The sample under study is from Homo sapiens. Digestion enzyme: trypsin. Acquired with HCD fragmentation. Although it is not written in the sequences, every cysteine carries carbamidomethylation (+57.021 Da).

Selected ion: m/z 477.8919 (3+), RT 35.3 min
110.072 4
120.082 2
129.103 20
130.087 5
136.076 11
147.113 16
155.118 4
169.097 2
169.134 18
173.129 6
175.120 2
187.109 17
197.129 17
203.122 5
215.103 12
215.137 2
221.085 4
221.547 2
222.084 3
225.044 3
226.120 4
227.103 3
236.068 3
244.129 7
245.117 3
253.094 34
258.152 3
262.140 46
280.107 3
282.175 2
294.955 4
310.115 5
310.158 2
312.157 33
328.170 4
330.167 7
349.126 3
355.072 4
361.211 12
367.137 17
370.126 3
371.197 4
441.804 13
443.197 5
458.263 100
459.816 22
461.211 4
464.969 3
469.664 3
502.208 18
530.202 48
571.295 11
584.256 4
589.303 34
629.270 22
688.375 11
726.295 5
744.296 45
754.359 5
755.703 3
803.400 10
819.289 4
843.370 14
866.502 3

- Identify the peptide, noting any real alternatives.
  N[+0.9840]HGGYVDVMPVDK
Chance of being right: 99%

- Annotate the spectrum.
  m/z 110.072: imm. H
m/z 129.103: y1-H2O
m/z 130.087: y1-NH3
m/z 136.076: imm. Y
m/z 147.113: y1
m/z 169.134: internal PV-CO
m/z 187.109: internal VD-CO
m/z 197.129: internal PV
m/z 215.103: internal VD
m/z 236.068: b2-NH3
m/z 244.129: y2-H2O
m/z 245.117: y2-NH3
m/z 253.094: b2
m/z 262.140: y2
m/z 310.115: b3
m/z 312.157: internal PVD
m/z 328.170: internal VMP
m/z 349.126: b4-H2O
m/z 361.211: y3
m/z 367.137: b4
m/z 443.197: internal DVMP
m/z 458.263: y4
m/z 502.208: a5
m/z 530.202: b5
m/z 571.295: y5-H2O
m/z 589.303: y5
m/z 629.270: b6
m/z 688.375: y6
m/z 744.296: b7
m/z 803.400: y7
m/z 843.370: b8

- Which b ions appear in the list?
  b2, b3, b4, b5, b6, b7 and b8.

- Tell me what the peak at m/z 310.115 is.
  It is b3 at m/z 310.115: the first 3 residues (NHG), charge 1+.

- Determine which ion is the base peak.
  For m/z 458.263, the assignment is y4: the last 4 residues (PVDK), charge 1+.